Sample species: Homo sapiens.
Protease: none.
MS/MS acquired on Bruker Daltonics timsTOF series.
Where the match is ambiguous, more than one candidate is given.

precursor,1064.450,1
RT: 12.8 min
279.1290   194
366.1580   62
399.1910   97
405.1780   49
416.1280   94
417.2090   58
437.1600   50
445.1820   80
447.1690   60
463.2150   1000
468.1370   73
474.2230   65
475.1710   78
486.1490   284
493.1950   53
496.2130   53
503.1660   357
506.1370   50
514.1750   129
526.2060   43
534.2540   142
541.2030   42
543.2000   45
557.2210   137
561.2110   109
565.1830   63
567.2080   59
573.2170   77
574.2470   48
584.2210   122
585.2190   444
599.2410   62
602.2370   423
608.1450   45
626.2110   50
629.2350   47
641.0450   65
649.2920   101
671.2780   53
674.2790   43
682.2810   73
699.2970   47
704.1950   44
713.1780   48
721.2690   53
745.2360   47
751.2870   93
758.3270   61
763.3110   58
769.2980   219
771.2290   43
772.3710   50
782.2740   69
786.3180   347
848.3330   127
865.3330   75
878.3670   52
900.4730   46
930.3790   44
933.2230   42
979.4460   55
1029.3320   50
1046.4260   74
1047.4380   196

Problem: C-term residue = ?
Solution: Tyrosine, Y.

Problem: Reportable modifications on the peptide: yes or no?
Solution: No modifications to list.

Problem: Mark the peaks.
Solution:
279.13,y2+ +PY
366.16,y3+ +S
463.22,y4+ +P
534.25,y5+ +A
763.31,y7+ +DN
878.37,y8+ +D
602.24,b6+
699.30,b7+ +P
786.32,b8+ +S
514.18,b5-NH3+
584.22,b6-H2O+
585.22,b6-NH3+
682.28,b7-NH3+
769.30,b8-NH3+
865.33,b9-H2O+
574.25,a6+
758.33,a8+
1046.43,prec-H2O+
1047.44,prec-NH3+

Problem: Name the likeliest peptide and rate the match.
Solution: VSDDNAPSPY
Match confidence: firm
Close rivals: n/a